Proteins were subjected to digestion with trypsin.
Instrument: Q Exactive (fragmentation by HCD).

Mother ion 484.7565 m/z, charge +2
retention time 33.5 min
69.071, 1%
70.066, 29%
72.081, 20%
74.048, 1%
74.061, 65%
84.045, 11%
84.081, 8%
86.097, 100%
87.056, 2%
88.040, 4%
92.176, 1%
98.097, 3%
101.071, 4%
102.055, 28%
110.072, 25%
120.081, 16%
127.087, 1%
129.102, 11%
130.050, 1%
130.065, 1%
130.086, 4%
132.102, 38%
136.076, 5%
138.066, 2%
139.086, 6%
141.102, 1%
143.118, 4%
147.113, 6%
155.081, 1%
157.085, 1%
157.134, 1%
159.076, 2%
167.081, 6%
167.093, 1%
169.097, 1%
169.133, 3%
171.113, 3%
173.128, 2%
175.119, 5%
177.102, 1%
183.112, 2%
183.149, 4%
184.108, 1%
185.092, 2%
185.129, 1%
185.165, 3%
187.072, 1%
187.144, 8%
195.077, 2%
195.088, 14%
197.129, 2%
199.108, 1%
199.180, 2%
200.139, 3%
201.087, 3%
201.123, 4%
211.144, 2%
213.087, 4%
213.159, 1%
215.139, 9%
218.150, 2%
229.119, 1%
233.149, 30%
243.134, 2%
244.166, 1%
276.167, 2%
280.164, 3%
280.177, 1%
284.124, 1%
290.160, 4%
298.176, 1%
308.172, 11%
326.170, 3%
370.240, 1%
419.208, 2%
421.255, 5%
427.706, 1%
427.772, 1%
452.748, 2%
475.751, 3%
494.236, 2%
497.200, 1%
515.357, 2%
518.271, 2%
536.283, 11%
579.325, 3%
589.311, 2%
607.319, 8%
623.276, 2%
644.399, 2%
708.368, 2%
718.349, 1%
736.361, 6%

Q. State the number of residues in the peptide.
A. Its length is 9 residues.

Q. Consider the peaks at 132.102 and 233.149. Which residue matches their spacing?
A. The interval measures 101.047 and matches threonine (T), residue mass 101.048.

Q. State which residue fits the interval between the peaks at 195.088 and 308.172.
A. The two peaks differ by 113.084; this matches leucine or isoleucine (L/I), residue mass 113.084.

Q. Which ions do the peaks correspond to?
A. 74.061 = imm. T; 84.045 = imm. E-H2O; 86.097 = imm. L/I; 88.040 = imm. D; 102.055 = imm. E; 110.072 = imm. H; 132.102 = y1; 143.118 = int. GI-CO; 159.076 = int. DA-CO; 167.093 = a2; 171.113 = int. GI; 187.072 = int. DA; 195.088 = b2; 201.087 = int. AE; 201.123 = int. LD-CO; 215.139 = y2-H2O; 229.119 = int. LD; 233.149 = y2; 280.177 = a3; 290.160 = b3-H2O; 308.172 = b3; 419.208 = b8²⁺; 421.255 = b4; 475.751 = precursor-H2O²⁺; 518.271 = b5-H2O; 536.283 = b5; 579.325 = a6; 589.311 = b6-H2O; 607.319 = b6; 708.368 = a7; 718.349 = b7-H2O; 736.361 = b7

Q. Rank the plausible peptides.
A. HGILDAETL, very strong, 99%